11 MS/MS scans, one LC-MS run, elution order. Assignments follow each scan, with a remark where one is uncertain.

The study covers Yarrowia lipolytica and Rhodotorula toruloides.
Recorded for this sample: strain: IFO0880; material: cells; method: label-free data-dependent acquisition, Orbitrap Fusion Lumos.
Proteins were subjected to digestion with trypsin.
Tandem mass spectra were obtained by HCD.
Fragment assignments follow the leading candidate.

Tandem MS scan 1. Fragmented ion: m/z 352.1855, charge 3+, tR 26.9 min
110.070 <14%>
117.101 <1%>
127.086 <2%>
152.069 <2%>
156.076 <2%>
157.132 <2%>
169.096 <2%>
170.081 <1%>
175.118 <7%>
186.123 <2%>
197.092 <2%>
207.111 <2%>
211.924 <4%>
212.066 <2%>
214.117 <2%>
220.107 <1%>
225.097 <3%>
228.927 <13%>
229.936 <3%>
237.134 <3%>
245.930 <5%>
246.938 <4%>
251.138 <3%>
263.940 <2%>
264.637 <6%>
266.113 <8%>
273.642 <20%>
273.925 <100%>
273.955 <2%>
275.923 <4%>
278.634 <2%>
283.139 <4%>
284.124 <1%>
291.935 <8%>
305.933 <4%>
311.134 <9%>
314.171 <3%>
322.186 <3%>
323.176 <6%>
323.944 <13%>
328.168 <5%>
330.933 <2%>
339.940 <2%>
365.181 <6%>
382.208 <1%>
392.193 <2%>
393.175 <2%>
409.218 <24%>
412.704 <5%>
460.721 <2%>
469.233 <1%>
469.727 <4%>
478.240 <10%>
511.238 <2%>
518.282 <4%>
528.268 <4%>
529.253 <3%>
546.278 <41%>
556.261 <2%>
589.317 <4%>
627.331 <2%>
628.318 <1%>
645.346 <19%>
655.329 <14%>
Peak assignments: y_1 (175.118); y_2 (322.186); y_3 (409.218); y_4 (546.278); y_4 2+ (273.642); y_5 (645.346); y_5 2+ (323.176); y_8 2+ (478.240); b_2 (214.117); b_3 (311.134); y_4-H2O (528.268); y_4-NH3 (529.253); y_4-H2O 2+ (264.637); y_5-H2O (627.331); y_5-H2O 2+ (314.171); y_7-NH3 2+ (412.704); y_8-H2O 2+ (469.233); y_8-NH3 2+ (469.727); b_2-NH3 (197.092); b_4-H2O (392.193); b_4-NH3 (393.175); b_6-H2O (628.318); a_2 (186.123); a_3 (283.139); int(NN(-nh3)) (212.066); int(HS) (225.097); int(VH) (237.134); H immonium (110.070)
Proposed peptide: VNN(-nh3)VVHSFR, tentative; or VN(-nh3)NVVHSFR, doubtful
The peaks do not settle the modification site.

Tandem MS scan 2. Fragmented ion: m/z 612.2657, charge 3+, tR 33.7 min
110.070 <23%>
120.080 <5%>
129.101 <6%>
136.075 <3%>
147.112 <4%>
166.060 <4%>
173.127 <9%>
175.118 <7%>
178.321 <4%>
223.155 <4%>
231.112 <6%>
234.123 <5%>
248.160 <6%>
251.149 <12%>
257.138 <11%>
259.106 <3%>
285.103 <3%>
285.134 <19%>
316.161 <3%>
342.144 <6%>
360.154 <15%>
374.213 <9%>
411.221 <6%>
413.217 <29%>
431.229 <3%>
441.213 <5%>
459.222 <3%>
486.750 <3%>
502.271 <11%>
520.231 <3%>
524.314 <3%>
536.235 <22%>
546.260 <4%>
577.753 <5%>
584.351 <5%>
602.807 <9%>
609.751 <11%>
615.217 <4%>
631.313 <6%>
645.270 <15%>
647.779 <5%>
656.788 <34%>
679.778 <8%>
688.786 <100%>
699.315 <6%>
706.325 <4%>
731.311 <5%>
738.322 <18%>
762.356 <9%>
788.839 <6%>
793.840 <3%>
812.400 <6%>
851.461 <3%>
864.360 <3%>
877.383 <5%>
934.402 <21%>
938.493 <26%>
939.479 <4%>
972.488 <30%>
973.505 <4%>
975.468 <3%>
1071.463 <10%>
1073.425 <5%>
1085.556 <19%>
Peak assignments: y_1 (175.118); y_3 (374.213); y_4 (502.271); y_5 (631.313); y_5 2+ (316.161); y_6 (762.356); y_7 (877.383); y_8 (934.402); y_9 (1071.463); y_9 2+ (536.235); y_10 2+ (609.751); y_11 2+ (645.270); y_12 2+ (688.786); y_13 2+ (738.322); y_14 2+ (788.839); b_2 (259.106); b_3 (360.154); b_4 (459.222); b_5 (546.260); b_10 (1073.425); y_10-CH4SO 2+ (577.753); y_12-CH4SO 2+ (656.788); y_12-H2O 2+ (679.778); y_13-CH4SO 2+ (706.325); b_3-H2O (342.144); b_4-H2O (441.213); a_2 (231.112); a_4 (431.229); int(M(ox)H) (285.103); H immonium (110.070); F immonium (120.080)
Proposed peptide: (pyro)-EFTVSAM(ox)HGDMEQAQR, leaning

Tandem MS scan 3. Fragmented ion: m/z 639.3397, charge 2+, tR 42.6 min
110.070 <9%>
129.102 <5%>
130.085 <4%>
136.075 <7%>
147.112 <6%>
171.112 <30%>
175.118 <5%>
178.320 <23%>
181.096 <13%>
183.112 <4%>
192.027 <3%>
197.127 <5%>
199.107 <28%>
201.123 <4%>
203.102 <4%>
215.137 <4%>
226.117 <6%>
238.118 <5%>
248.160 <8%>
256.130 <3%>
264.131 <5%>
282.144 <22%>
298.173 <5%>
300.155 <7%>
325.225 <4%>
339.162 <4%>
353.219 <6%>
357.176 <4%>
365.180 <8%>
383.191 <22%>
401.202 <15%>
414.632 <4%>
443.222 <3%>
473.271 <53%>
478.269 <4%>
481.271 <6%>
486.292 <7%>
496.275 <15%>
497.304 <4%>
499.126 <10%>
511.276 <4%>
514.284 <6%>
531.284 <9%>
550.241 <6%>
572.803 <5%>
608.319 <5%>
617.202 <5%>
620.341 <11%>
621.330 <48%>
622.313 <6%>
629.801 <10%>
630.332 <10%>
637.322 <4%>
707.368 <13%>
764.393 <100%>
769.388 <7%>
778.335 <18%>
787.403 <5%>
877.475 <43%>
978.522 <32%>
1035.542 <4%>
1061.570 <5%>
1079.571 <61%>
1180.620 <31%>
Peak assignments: y_1 (147.112); y_2 (248.160); y_4 (473.271); y_5 (620.341); y_6 (707.368); y_7 (764.393); y_8 (877.475); y_9 (978.522); y_10 (1079.571); y_11 (1180.620); b_2 (199.107); b_3 (300.155); b_4 (401.202); b_5 (514.284); y_1-H2O (129.102); y_1-NH3 (130.085); y_10-H2O 2+ (531.284); b_2-H2O (181.096); b_3-H2O (282.144); b_4-H2O (383.191); b_5-H2O (496.275); b_8-H2O (787.403); a_2 (171.112); a_5 (486.292); parent-H2O 2+ (630.332); int(TI-H2O) (197.127); int(TT) (203.102); int(TI) (215.137); int(PQ) (226.117)
Proposed peptide: PTTTIGSFPQTK, confident
Bonds covered: 10 of 11
Termini: one end was not made by the enzyme

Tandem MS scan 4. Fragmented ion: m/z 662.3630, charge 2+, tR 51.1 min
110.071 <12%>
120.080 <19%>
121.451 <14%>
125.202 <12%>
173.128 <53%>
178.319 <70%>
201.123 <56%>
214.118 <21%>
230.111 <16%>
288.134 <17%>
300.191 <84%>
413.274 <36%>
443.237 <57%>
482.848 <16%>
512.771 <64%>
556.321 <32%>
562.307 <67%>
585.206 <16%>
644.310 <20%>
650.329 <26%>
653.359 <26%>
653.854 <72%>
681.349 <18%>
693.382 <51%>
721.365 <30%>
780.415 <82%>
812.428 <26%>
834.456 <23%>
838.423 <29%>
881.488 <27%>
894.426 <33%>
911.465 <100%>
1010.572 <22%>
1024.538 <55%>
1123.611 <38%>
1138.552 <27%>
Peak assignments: y_2 (230.111); y_4 (443.237); y_5 (556.321); y_6 (693.382); y_7 (780.415); y_8 (911.465); y_9 (1024.538); y_9 2+ (512.771); y_10 (1123.611); y_10 2+ (562.307); b_2 (201.123); b_3 (300.191); b_4 (413.274); b_8 (881.488); y_8-NH3 (894.426); a_2 (173.128); parent-H2O 2+ (653.359); parent-NH3 2+ (653.854); H immonium (110.071)
Proposed peptide: SIVLMSHLGRPN, confident
Bonds covered: 8 of 11
Termini: one end was not made by the enzyme

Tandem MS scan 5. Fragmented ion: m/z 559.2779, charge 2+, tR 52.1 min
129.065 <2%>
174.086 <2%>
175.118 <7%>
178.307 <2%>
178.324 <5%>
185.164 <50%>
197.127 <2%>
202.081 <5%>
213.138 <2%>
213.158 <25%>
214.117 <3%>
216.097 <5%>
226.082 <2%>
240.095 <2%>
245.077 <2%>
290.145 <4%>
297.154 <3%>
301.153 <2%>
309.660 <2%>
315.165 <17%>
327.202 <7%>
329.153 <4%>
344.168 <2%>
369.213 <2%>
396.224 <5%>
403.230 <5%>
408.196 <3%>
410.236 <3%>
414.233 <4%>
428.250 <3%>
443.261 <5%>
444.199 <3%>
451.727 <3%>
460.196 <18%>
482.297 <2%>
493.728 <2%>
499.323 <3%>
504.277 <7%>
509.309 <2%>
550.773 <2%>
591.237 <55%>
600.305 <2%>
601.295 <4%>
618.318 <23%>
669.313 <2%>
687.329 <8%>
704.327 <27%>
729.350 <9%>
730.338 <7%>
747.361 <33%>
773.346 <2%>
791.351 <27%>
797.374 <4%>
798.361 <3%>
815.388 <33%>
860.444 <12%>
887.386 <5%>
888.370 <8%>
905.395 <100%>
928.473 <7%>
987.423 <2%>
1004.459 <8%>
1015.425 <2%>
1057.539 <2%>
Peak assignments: y_1 (175.118); y_3 (329.153); y_4 (460.196); y_5 (591.237); y_6 (704.327); y_7 (791.351); y_8 (905.395); y_9 (1004.459); b_2 (213.158); b_3 (327.202); b_4 (414.233); y_7-H2O (773.346); y_8-H2O (887.386); y_8-NH3 (888.370); y_8-H2O 2+ (444.199); y_9-NH3 (987.423); y_9-H2O 2+ (493.728); b_4-H2O (396.224); b_5-H2O (509.309); a_2 (185.164); int(NS-CO) (174.086); int(NS) (202.081); int(VN) (214.117); int(NSL-H2O) (297.154); int(NSL) (315.165)
Proposed peptide: LVNSLMMN(-nh3)GR, leaning

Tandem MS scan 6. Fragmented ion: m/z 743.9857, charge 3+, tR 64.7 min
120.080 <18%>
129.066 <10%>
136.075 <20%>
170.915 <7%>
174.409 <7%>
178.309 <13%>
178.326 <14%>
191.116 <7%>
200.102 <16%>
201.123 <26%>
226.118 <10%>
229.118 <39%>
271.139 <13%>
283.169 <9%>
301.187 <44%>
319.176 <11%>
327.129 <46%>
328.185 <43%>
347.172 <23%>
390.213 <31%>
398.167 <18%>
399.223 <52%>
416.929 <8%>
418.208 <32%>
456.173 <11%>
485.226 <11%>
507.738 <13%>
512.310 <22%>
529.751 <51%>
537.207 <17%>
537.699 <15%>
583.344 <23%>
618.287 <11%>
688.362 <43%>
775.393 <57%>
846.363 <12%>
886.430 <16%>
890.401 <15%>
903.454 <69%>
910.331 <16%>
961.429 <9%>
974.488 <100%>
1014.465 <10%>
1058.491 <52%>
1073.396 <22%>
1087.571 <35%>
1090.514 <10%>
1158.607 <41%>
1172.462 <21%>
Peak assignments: y_3 (301.187); y_6 (618.287); y_9 (890.401); y_10 (961.429); y_11 (1058.491); y_11 2+ (529.751); b_2 (129.066); b_3 (200.102); b_4 (347.172); b_5 (418.208); b_9 (910.331); b_10 (1073.396); b_11 (1172.462); a_4 (319.176); a_5 (390.213); int(PAG) (226.118); F immonium (120.080); Y immonium (136.075)
Proposed peptide: AGAFAPNDIYVPAGNTGMEPGK plus an iron(III) ion in place of three protons (+52.911 Da), site not determined, fairly confident

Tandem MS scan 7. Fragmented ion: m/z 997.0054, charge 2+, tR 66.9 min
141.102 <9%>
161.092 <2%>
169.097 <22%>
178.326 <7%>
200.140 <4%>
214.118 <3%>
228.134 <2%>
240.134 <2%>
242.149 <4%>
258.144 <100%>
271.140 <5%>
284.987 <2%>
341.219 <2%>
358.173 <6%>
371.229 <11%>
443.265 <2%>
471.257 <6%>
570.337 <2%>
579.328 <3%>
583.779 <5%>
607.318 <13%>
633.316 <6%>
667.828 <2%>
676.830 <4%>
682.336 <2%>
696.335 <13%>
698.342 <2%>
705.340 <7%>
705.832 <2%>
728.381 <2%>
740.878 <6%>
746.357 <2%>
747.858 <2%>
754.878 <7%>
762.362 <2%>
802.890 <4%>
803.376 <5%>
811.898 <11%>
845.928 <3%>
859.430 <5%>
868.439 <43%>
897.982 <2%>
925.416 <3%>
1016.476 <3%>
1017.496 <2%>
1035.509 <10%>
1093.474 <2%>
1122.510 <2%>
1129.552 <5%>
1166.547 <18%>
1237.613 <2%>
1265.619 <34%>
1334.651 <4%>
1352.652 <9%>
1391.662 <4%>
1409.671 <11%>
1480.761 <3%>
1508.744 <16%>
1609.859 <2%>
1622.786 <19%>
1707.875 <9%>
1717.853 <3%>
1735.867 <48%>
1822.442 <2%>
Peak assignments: y_2 (161.092); y_3 (258.144); y_4 (371.229); b_2 (242.149); b_3 (341.219); b_5 (607.318); b_9 (1035.509); b_10 (1166.547); b_10 2+ (583.779); b_11 (1265.619); b_11 2+ (633.316); b_12 (1352.652); b_12 2+ (676.830); b_13 (1409.671); b_13 2+ (705.340); b_14 (1508.744); b_14 2+ (754.878); b_15 (1622.786); b_15 2+ (811.898); b_16 (1735.867); b_16 2+ (868.439); y_3-H2O (240.134); b_9-H2O (1017.496); b_12-H2O (1334.651); b_12-H2O 2+ (667.828); b_13-H2O (1391.662); b_13-H2O 2+ (696.335); b_14-NH3 2+ (746.357); b_15-H2O 2+ (802.890); b_15-NH3 2+ (803.376); b_16-H2O (1717.853); b_16-H2O 2+ (859.430); a_5 (579.328); a_16 (1707.875); int(PA-CO) (141.102); int(PA) (169.097); int(QV-CO) (200.140); int(VN) (214.118); int(QV) (228.134); int(GVN) (271.140); int(SGVN) (358.173)
Proposed peptide: LQVEHPTTEMVSGVNLPAA, confident
Bonds covered: 12 of 18
Termini: one end was not made by the enzyme

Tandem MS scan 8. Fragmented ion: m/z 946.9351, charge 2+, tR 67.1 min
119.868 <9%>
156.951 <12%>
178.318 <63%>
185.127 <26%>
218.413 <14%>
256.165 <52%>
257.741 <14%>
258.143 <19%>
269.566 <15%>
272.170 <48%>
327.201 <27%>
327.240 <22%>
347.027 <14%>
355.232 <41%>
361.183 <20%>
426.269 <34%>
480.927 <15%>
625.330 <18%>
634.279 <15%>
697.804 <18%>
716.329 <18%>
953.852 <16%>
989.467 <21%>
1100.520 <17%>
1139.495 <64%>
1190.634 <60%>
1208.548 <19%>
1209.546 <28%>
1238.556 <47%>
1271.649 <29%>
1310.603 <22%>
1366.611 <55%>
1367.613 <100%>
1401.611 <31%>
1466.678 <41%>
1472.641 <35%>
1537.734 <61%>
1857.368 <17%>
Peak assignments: y_3 (361.183); y_6 (634.279); y_10 (1139.495); y_11 (1238.556); y_12 (1401.611); y_13 (1472.641); b_3 (258.143)
Proposed peptide: SLGYAYVN(deam)YLNSADGER, tentative; or SLGYAYVNYLN(deam)SADGER, tentative
The peaks do not settle the modification site.

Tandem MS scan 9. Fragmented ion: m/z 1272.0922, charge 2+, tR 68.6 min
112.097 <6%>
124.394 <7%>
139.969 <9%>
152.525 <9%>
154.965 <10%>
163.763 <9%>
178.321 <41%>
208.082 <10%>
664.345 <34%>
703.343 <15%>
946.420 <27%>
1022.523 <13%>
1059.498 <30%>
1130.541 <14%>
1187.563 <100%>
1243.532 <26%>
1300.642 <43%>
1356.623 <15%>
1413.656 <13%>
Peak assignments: y_7 (703.343); y_9 (946.420); y_10 (1059.498); y_11 (1130.541); y_12 (1187.563); y_13 (1300.642); b_6 (664.345); b_11 (1243.532); b_12 (1356.623); b_13 (1413.656)
Proposed peptide: GHLENISNNC(triox)LIGAINEANGEANK, doubtful

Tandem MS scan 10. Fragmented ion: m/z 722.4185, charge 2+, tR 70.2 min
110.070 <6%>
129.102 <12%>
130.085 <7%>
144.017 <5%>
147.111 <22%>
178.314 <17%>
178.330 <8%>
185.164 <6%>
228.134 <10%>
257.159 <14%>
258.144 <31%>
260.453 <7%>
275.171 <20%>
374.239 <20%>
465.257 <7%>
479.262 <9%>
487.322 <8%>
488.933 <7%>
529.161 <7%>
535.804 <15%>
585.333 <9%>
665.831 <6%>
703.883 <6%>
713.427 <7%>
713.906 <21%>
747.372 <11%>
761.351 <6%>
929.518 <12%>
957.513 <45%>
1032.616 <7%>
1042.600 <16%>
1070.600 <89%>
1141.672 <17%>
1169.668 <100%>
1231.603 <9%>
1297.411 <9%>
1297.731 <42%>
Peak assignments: y_1 (147.111); y_2 (275.171); y_3 (374.239); y_4 (487.322); b_7 (747.372); b_9 (957.513); b_9 2+ (479.262); b_10 (1070.600); b_10 2+ (535.804); b_11 (1169.668); b_11 2+ (585.333); b_12 (1297.731); y_1-H2O (129.102); y_1-NH3 (130.085); y_2-H2O (257.159); y_2-NH3 (258.144); a_9 (929.518); a_10 (1042.600); a_11 (1141.672); parent-NH3 2+ (713.906); int(VQ) (228.134)
Proposed peptide: GGTVFREPIIVQK, fairly confident
Bonds covered: 5 of 12
Termini: one end was not made by the enzyme

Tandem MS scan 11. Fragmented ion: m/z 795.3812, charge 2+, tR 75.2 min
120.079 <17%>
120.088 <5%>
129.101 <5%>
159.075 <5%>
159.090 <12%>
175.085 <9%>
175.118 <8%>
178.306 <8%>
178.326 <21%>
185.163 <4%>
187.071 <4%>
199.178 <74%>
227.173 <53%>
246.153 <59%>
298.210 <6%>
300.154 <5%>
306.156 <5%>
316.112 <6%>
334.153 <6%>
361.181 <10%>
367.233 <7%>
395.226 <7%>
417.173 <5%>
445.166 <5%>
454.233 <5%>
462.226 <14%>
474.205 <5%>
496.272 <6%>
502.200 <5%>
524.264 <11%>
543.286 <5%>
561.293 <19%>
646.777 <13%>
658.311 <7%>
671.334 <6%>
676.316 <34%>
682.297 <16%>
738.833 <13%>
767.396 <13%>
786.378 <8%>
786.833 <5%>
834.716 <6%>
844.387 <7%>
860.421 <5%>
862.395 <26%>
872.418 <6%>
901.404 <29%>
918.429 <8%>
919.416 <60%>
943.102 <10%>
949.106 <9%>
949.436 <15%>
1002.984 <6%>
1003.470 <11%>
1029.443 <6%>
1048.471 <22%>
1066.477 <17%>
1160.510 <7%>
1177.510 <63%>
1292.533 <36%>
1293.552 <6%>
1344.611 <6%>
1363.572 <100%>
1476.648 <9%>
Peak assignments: y_1 (175.118); y_2 (246.153); y_3 (361.181); y_4 (462.226); y_5 (561.293); y_6 (676.316); y_7 (862.395); y_8 (919.416); y_9 (1066.477); y_10 (1177.510); y_11 (1292.533); y_11 2+ (646.777); y_12 (1363.572); y_12 2+ (682.297); y_13 (1476.648); y_13 2+ (738.833); b_2 (227.173); b_3 (298.210); b_5 (524.264); b_6 (671.334); b_9 (1029.443); b_12 (1344.611); y_5-H2O (543.286); y_6-H2O (658.311); y_7-H2O (844.387); y_8-H2O (901.404); y_9-H2O (1048.471); b_4-H2O (395.226); a_2 (199.178); a_5 (496.272); parent-H2O 2+ (786.378); int(AD-CO) (159.075); int(AD) (187.071); int(LAD) (300.154); int(ADE(-h2o)F) (445.166); int(E(-h2o)FGW) (502.200); F immonium (120.079); W immonium (159.090)
Proposed peptide: ILADE(-h2o)FGWDVTDAR, leaning; or ILAD(-h2o)EFGWDVTDAR, doubtful
The peaks do not settle the modification site.